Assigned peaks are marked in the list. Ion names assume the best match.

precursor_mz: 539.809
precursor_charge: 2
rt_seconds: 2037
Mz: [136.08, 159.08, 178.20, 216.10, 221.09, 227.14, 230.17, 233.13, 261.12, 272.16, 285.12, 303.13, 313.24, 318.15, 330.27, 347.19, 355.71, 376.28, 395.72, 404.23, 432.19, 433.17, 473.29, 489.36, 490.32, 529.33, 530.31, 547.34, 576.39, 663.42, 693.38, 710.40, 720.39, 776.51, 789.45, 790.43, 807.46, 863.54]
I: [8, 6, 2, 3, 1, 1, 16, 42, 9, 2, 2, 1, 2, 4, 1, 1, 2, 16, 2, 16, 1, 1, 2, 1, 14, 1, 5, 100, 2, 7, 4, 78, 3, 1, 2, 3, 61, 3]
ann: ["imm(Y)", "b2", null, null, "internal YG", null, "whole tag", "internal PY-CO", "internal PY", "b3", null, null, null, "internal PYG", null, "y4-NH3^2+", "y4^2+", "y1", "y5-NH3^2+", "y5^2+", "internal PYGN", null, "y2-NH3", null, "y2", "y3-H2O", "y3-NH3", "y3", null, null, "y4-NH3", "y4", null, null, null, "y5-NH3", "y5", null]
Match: SAIPYGNK(tmt), 99%
Modified residues: a TMT 6/10/11-plex tag on K8
Molecular formula: C46[13C]4H80N11[15N]O14
Monoisotopic mass: 1077.6021 Da
Share of listed intensity explained: 92%
Bond coverage: 6 of 7
Source protein: Kynurenine 3-monooxygenase (Kmo, Q91WN4)
Location: 95-102
Neutral mass: 1077.603 Da
Order not shown by the fragments: S1-A2

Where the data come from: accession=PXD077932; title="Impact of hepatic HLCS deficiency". Sample: Mus musculus. The sample: run type: fraction series; material: liver; genotype: Hlcs floxed; time: 24 h fasted; tmt mix: eGFP-injected control and iCre-injected Hlcs liver knockout; fraction: 19. The proteins were cleaved with trypsin. MS instrument: Orbitrap Fusion Lumos | fragmentation: HCD.